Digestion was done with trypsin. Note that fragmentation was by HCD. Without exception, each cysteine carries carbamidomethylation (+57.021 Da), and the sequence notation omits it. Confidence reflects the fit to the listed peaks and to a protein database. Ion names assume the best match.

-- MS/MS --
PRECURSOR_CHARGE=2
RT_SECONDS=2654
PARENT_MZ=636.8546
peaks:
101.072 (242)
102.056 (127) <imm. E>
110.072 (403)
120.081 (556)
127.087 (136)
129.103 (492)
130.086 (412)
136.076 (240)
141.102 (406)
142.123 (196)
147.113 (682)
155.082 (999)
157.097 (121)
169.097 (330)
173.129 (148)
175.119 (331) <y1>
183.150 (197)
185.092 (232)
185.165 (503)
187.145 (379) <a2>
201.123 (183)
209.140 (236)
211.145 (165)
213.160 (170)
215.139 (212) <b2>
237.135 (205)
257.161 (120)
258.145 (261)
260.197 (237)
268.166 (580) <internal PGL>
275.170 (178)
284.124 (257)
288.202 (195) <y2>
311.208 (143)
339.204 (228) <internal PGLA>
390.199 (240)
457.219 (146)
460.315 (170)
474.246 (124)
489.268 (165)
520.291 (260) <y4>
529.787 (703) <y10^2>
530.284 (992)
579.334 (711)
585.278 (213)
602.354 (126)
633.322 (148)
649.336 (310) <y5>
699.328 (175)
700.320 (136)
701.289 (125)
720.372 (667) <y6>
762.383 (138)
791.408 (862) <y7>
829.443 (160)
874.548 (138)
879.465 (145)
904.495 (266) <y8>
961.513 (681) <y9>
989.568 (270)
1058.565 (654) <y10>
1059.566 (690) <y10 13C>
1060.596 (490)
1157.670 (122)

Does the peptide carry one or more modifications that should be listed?
No modifications to list.

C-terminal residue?
Residue: arginine (R).

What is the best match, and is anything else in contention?
ITPGLAAETMIR
Probability correct: 99%

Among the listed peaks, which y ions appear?
y1, y2, y4, y5, y6, y7, y8, y9 and y10.